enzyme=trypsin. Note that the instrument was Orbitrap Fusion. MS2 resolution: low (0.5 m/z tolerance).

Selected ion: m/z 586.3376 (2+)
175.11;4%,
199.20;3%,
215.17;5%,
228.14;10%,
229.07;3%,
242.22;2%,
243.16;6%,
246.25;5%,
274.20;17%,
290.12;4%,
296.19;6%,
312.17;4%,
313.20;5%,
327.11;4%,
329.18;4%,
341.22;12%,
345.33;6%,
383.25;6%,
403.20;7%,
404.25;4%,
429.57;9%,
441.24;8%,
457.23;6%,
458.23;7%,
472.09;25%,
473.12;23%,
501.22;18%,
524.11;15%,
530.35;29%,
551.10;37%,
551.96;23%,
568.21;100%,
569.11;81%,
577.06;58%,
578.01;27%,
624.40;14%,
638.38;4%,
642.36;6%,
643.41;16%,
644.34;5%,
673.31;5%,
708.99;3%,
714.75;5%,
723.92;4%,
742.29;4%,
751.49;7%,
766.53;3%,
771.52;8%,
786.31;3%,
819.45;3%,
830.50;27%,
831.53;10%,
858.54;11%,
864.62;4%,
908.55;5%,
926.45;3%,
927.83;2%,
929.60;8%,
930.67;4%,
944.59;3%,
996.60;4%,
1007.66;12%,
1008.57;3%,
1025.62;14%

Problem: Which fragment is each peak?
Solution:
| m/z | ion |
|---|---|
| 246.25 | y2+ |
| 345.33 | y3+ |
| 530.35 | y5+ |
| 643.41 | y6+ |
| 771.52 | y7+ |
| 858.54 | y8+ |
| 929.60 | y9+ |
| 243.16 | b2+ |
| 642.36 | b6+ |
| 926.45 | b9+ |
| 1025.62 | b10+ |
| 228.14 | y2-H2O+ |
| 296.19 | b3-H2O+ |
| 383.25 | b4-H2O+ |
| 624.40 | b6-H2O+ |
| 908.55 | b9-H2O+ |
| 1007.66 | b10-H2O+ |
| 215.17 | a2+ |
| 577.06 | p-H2O++ |
| 644.34 | y6+ M+1 |
| 930.67 | y9+ M+1 |

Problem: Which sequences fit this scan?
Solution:
#1 ELASQIGQVVK [very strong]

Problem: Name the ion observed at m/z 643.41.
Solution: The ion observed at m/z 643.41 is y6+. It represents the last 6 residues (IGQVVK), charge 1+.

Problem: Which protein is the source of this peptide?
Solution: ATP-dependent RNA helicase FAL1 (FAL1, Q12099), residues 102 to 112.

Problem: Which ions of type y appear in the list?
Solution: y2, y3, y5, y6, y7, y8 and y9.

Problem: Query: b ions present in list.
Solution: b2, b6, b9 and b10.